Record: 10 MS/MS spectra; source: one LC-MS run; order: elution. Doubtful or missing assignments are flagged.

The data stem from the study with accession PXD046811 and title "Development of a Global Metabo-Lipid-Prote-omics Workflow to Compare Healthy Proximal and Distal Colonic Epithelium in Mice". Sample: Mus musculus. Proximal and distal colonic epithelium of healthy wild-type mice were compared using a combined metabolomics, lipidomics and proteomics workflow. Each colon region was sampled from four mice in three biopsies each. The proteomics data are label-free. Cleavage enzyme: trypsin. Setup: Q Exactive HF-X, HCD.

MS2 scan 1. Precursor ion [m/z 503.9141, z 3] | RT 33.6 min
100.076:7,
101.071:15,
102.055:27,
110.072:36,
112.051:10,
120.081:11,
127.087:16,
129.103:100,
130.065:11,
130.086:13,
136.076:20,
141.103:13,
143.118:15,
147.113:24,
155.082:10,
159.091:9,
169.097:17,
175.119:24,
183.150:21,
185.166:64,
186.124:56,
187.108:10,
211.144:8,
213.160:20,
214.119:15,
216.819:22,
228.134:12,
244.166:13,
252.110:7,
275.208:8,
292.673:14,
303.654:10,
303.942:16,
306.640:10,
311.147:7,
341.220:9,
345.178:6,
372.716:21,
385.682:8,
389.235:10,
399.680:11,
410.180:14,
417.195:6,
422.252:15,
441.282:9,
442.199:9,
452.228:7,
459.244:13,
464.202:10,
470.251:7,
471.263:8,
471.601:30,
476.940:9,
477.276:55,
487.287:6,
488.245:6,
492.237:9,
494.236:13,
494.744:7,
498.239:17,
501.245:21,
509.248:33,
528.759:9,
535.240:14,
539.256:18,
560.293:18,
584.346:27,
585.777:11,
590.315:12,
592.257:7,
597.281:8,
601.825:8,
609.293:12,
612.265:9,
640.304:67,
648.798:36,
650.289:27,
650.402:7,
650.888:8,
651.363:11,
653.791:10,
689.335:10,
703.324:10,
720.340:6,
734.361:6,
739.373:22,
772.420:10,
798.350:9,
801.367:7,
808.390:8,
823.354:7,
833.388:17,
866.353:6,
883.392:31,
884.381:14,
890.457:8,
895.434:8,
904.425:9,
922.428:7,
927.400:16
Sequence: SGGHAVPAGSETHFR [very high]
Theoretical neutral mass: 1508.7120 Da
Intensity explained: 19%
Order not fixed by the main ion series: S1-A5, H13-F14
Labelled peaks: immonium H 110.072 | b6 509.248 | immonium E 102.055 | y1 175.119 | y9++ 501.245 | y4 560.293 | prec-NH3+++ 498.239 | y7 833.388 | b5 410.180 | y3 459.244 | immonium F 120.081 | b13-H2O++ 585.777 | y14-NH3++ 703.324 | b7++ 303.654 | y5 689.335 | y9-H2O++ 492.237 | y8 904.425 | b9 734.361 | y5++ 345.178 | y7++ 417.195

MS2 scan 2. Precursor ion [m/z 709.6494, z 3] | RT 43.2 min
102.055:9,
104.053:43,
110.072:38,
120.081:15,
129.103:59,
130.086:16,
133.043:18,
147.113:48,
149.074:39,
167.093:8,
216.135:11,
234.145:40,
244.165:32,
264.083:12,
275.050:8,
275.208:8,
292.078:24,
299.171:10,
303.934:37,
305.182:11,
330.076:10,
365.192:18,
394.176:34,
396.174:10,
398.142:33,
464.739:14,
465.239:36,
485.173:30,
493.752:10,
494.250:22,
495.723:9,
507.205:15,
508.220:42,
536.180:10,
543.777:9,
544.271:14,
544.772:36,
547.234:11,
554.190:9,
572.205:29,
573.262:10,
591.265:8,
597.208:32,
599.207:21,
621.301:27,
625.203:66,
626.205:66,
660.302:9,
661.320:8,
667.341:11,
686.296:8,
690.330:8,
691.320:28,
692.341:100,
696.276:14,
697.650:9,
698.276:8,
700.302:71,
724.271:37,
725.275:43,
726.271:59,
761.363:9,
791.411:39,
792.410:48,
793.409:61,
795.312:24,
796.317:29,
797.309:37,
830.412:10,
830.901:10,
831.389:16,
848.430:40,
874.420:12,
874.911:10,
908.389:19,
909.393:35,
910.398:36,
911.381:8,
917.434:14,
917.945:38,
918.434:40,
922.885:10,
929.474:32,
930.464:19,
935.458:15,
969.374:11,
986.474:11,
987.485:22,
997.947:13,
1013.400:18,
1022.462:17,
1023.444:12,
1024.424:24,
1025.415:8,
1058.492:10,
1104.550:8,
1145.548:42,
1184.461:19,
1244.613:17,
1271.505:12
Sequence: MC(cam)SSSDTLVSEGEENQKPK at M+1 [very high]
Theoretical neutral mass: 2124.9303 Da
Intensity explained: 20%
Order not fixed by the main ion series: S5-L8, G12-K17
Labelled peaks: y1-H2O 129.103 | y1 147.113 | immonium M 104.053 | y10 1145.548 | y17++ 917.945 | y8++ 465.239 | y2 244.165 | y8 929.474 | b2 292.078 | immonium C(cam) 133.043 | y11 1244.613 | y1-NH3 130.086 | y18++ 997.947 | a2 264.083 | y16++ 874.420 | y9 1058.492 | y15++ 830.901 | y5-NH3++ 299.171 | immonium E 102.055

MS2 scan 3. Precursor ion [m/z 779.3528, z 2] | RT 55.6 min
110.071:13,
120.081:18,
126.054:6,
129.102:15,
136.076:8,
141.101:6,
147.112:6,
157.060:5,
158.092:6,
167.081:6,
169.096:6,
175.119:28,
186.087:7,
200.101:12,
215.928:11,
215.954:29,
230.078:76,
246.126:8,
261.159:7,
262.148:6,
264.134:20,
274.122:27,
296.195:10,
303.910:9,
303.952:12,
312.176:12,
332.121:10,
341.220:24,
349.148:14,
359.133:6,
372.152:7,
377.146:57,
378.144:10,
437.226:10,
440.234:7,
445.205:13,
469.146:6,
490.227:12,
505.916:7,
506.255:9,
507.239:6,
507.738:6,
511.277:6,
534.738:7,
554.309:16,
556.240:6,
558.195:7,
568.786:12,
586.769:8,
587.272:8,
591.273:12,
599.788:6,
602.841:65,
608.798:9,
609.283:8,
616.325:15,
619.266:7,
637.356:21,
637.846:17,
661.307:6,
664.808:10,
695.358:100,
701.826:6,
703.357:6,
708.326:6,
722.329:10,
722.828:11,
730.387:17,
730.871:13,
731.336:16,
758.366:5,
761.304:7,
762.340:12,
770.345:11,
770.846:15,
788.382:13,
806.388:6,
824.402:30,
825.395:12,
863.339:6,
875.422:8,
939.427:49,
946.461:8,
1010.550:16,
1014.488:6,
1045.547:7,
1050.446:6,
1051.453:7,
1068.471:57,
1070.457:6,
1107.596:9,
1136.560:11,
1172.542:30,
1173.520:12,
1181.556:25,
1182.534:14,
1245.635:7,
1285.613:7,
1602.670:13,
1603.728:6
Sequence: NN(deam)FLEDEPSAQHR [high]; alternatively N(deam)NFLEDEPSAQHR [very low]
Theoretical neutral mass: 1556.6855 Da
Intensity explained: 45%
Order not fixed by the main ion series: P8-S9
Labelled peaks, taking the likeliest candidate: y6 695.358 | b2 230.078 | b3 377.146 | y9 1068.471 | y8 939.427 | y7 824.402 | y1 175.119 | y10 1181.556 | immonium F 120.081 | prec-NH3++ 770.846 | a3 349.148 | immonium H 110.071 | y10++ 591.273 | y2 312.176 | b4 490.227 | AQ internal 200.101 | y12++ isotope 722.828 | prec-H2O++ 770.345 | y12++ 722.329 | y11++ 664.808 | y9++ 534.738 | FL internal 261.159 | y3 440.234 | b5 619.266 | y9-NH3 1051.453 | y1-NH3 158.092 | y4 511.277 | b3-H2O 359.133 | b7 863.339 | y7-H2O 806.388

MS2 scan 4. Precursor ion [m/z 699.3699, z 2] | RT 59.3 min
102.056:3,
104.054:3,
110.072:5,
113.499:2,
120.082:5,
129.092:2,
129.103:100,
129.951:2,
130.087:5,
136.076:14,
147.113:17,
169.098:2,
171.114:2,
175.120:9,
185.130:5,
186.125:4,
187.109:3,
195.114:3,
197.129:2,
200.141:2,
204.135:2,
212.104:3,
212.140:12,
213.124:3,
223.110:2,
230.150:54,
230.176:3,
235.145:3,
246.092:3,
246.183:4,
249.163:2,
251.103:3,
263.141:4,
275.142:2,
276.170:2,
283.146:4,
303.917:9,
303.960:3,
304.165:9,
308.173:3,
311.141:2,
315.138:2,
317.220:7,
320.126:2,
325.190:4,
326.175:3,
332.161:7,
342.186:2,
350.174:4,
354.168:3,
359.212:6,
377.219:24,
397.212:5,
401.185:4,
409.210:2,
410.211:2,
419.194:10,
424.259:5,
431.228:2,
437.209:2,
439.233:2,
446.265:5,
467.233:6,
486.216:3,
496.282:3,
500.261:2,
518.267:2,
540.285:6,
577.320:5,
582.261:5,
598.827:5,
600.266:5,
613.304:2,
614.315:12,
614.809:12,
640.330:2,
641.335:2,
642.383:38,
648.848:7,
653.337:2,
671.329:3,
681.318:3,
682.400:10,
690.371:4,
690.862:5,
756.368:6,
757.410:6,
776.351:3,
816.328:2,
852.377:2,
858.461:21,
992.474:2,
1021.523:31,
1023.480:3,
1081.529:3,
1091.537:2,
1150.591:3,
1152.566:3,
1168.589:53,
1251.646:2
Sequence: TKFYTDPVEAVK [very high]
Theoretical neutral mass: 1396.7238 Da
Intensity explained: 67%
Order not fixed by the main ion series: P7-V8
Labelled peaks: y1-H2O 129.103 | b2 230.150 | y10 1168.589 | y6 642.383 | y9 1021.523 | b3 377.219 | y8 858.461 | y1 147.113 | immonium Y 136.076 | b2-H2O 212.140 | y11++ 648.848 | y3 317.220 | y7 757.410 | b6 756.368 | b3-H2O 359.212 | b4 540.285 | y1-NH3 130.087 | immonium F 120.082 | y4 446.265 | PVEA internal 397.212 | prec-NH3++ 690.862 | y2 246.183 | prec-H2O++ 690.371 | FY-CO internal 283.146 | PVE internal 326.175 | PVEAV internal 496.282 | b2-NH3 213.124 | b9 1081.529 | y10-H2O 1150.591 | immonium E 102.056 | b10 1152.566 | KF internal 276.170 | FY internal 311.141 | b11 1251.646 | b5 641.335 | y11-NH3++ 640.330 | PV internal 197.129 | AV internal 171.114

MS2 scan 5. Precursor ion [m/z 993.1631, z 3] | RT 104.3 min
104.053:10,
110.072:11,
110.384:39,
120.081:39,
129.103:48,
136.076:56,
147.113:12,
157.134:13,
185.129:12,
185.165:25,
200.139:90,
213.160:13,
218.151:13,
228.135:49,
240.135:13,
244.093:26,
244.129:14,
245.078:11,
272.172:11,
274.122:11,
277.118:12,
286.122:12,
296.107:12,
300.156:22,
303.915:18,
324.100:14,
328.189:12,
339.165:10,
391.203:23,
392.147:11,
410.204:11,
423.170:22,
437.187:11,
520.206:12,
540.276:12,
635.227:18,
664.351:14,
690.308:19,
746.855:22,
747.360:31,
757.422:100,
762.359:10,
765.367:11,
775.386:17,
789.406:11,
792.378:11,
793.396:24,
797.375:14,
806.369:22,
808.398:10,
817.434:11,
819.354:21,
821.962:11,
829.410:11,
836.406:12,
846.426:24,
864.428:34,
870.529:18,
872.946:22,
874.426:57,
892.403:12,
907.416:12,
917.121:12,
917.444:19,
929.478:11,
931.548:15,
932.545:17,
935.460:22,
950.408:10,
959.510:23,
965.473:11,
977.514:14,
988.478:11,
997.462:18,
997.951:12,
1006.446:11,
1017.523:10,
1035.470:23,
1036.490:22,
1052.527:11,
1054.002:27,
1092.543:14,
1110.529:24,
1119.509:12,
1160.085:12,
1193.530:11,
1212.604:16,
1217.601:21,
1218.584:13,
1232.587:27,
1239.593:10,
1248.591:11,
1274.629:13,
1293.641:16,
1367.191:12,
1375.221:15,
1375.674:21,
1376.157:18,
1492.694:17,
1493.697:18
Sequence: NIYYEADHILPHGFC(cam)YLIPSNLQAK at M+1 [high]
Theoretical neutral mass: 2975.4640 Da
Intensity explained: 37%
Order not fixed by the main ion series: N1-I2, Y4-H8, P11-G13, F14-Y16, P19-Q23
Labelled peaks: y7 757.422 | a2 200.139 | immonium Y 136.076 | b2 228.135 | y1-H2O 129.103 | immonium F 120.081 | y15-NH3++ 864.428 | b17++ 1054.002 | b10 1232.587 | b18++ 1110.529 | b3 391.203 | y15++ 872.946 | b16++ 997.462 | y22++ 1293.641 | y17-NH3++ 977.514 | y2 218.151 | y23+++ 917.121 | b9 1119.509 | y1 147.113 | b15-NH3++ 907.416 | PSNLQ internal 540.276 | C(cam)YL internal 437.187 | immonium H 110.072 | b8 1006.446 | y16++ 929.478 | b13++ 762.359

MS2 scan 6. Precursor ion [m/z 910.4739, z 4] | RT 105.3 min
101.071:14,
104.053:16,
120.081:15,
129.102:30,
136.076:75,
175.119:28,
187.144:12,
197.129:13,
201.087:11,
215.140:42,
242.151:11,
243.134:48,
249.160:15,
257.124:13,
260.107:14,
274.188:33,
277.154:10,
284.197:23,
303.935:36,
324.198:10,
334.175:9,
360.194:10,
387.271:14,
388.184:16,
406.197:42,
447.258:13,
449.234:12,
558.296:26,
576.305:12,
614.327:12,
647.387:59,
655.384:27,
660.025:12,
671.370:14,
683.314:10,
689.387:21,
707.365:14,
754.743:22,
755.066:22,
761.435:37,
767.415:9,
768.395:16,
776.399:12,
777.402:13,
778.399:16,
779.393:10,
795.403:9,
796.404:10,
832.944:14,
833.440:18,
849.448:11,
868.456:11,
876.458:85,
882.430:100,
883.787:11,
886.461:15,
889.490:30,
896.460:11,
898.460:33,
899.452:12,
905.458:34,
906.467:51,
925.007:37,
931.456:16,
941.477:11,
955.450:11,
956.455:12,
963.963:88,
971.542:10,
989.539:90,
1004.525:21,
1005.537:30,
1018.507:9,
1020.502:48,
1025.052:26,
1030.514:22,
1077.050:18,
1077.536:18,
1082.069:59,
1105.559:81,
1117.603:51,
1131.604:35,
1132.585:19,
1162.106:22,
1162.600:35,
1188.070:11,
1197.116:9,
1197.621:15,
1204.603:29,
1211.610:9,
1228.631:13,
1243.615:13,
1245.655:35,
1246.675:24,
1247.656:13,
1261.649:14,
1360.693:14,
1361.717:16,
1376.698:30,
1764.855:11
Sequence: ILKNEANDPALKDELLAEANVMQQLDNPYIVR at M+1 [moderate]; alternatively ILKNEANDPALKDELLAEAN(deam)VMQQLDNPYIVR [very low]
Labelled peaks, taking the likeliest candidate: y8 989.539 | y7 876.458 | immonium Y 136.076 | y5 647.387 | b20++ 1082.069 | y9 1117.603 | EL internal 243.134 | EL-CO internal 215.140 | b17++ 925.007 | y6 761.435 | b21++ 1131.604 | b11-NH3 1162.600 | y10 1245.655 | b8 898.460 | y2 274.188 | y11 1376.698 | b16++ 889.490 | y1 175.119 | b19++ 1025.052 | b21+++ 754.743 | b15++ isotope 833.440 | immonium M 104.053 | y24-H2O++ 1361.717 | b22++ isotope 1197.621 | YI-CO internal 249.160 | y3 387.271 | immonium Q 101.071 | MQ internal 260.107 | b15++ 832.944 | y10-NH3 1228.631 | QQ internal 257.124 | y10-H2O++ 614.327 | b18+++ 660.025 | b14++ 776.399 | b24+++ 883.787 | EA internal 201.087 | QL internal 242.151 | YI internal 277.154 | y8-H2O 971.542 | y5++ 324.198 | b22++ 1197.116 | y13++ 795.403

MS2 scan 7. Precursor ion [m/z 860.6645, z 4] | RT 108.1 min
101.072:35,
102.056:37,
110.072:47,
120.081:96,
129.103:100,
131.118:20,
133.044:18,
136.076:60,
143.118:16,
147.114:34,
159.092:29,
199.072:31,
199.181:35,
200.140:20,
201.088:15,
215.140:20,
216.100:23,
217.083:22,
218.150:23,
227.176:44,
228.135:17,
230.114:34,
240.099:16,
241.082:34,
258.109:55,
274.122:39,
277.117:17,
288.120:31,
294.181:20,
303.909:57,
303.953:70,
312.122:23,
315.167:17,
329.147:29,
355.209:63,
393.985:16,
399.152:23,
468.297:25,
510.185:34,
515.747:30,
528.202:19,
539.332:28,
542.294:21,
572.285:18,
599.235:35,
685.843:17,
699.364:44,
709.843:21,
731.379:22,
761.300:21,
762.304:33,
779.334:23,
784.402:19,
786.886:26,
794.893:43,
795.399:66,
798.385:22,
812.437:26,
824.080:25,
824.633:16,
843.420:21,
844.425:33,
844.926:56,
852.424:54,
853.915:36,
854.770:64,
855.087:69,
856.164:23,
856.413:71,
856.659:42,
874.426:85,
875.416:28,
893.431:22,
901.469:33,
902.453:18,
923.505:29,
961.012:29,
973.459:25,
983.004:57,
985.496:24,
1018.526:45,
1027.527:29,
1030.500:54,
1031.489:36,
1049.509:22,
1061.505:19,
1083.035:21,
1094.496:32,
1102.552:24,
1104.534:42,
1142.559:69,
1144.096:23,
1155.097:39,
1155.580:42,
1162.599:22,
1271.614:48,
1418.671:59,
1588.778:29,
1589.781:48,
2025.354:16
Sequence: QSSAVMALQEAC(cam)EAYLVGLFEDTNLC(cam)AIHAK [very high]
Theoretical neutral mass: 3438.6258 Da
Intensity explained: 41%
Order not fixed by the main ion series: S3-L16, G18-L19, T23-N24
Labelled peaks: y1-H2O 129.103 | immonium F 120.081 | prec-NH3++++ 856.413 | y10 1142.559 | y14++ isotope 795.399 | y3 355.209 | immonium Y 136.076 | y12 1418.671 | y15++ isotope 844.926 | y14 isotope 1589.781 | y11 1271.614 | immonium H 110.072 | y6 699.364 | y14++ 794.893 | y30+++ 1104.534 | prec-NH3++++ isotope 856.659 | immonium E 102.056 | a1 101.072 | y1 147.114 | y15++ 844.425 | b2-NH3 199.072 | QEA internal 329.147 | y9 1027.527 | y14 1588.778 | y5 539.332 | y7 812.437 | y4 468.297 | y2 218.150 | b2 216.100 | prec-H2O++++ 856.164 | y12++ 709.843 | y2-H2O 200.140 | immonium C(cam) 133.044

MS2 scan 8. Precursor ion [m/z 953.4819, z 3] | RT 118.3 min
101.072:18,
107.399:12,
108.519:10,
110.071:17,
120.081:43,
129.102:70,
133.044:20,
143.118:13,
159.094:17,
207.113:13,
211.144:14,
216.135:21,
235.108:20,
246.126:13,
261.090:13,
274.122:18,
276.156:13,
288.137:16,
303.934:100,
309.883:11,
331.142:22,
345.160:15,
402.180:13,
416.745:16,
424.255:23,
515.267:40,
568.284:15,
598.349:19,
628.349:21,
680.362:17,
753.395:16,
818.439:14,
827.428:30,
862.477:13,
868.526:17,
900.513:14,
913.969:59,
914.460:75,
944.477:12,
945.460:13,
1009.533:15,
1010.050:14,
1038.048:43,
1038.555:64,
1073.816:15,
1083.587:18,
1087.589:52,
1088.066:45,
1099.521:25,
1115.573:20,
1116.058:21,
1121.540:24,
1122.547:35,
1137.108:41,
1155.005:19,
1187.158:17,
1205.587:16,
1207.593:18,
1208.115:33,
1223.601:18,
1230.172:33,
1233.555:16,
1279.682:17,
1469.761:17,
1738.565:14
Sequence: GIC(cam)IALGMSKPPAN(deam)ITMFQFFSGIEK [moderate]; alternatively GIC(cam)IALGMSKPPANITMFQ(deam)FFSGIEK [very low]
Labelled peaks, taking the likeliest candidate: y16++ 914.460 | y1-H2O 129.102 | immonium F 120.081 | b5 515.267 | y22++ 1208.115 | y7 827.428 | b3 331.142 | b6 628.349 | y20++ 1116.058 | immonium C(cam) 133.044 | immonium Q 101.072 | y6 680.362 | C(cam)IA internal 345.160 | y2 276.156 | a2 143.118

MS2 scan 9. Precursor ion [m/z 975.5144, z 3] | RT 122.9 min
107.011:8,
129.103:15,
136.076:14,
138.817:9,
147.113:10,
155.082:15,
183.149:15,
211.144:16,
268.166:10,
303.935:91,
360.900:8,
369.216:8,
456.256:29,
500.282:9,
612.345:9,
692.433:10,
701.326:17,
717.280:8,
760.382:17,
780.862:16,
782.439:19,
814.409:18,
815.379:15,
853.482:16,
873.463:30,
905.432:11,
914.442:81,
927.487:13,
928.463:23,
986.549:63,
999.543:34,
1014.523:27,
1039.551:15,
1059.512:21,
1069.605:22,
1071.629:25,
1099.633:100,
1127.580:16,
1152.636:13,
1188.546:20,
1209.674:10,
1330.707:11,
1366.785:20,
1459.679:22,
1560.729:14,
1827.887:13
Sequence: TDLKQGLSGVPILSEEELSLLDEFYK at M+1 [high]
Theoretical neutral mass: 2922.5114 Da
Intensity explained: 18%
Order not fixed by the main ion series: T1-V10, P11-I12, L13-E17, D22-Y25
Labelled peaks: b10 999.543 | y8 1014.523 | y6 814.409 | y5 701.326 | y9 1127.580 | y1-H2O 129.103 | immonium Y 136.076 | y7 927.487 | y1 147.113 | b12 1209.674 | b10++ 500.282

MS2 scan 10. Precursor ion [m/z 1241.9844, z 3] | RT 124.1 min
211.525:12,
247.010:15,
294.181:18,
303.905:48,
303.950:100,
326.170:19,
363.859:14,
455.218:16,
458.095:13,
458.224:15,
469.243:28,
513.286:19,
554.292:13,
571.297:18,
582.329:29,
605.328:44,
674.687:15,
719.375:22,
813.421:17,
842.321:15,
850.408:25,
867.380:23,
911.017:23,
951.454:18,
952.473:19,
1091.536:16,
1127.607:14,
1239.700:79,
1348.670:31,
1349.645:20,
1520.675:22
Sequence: NTLEILEQGKIPGSINIPLDEVGEALQMNPVDFK at M+2 [moderate]; alternatively NTLEILEQGKIPGSIN(deam)IPLDEVGEALQMNPVDFK at M+1 [very low]
Labelled peaks, taking the likeliest candidate: b11 1239.700 | y5 605.328 | y12 1348.670 | PGSIN internal 469.243 | y7 850.408 | b17++ 911.017 | y6 719.375 | PLD internal 326.170 | y17++ 951.454 | y2 294.181 | b7 813.421 | y9 1091.536 | b4 458.224 | b5-NH3 554.292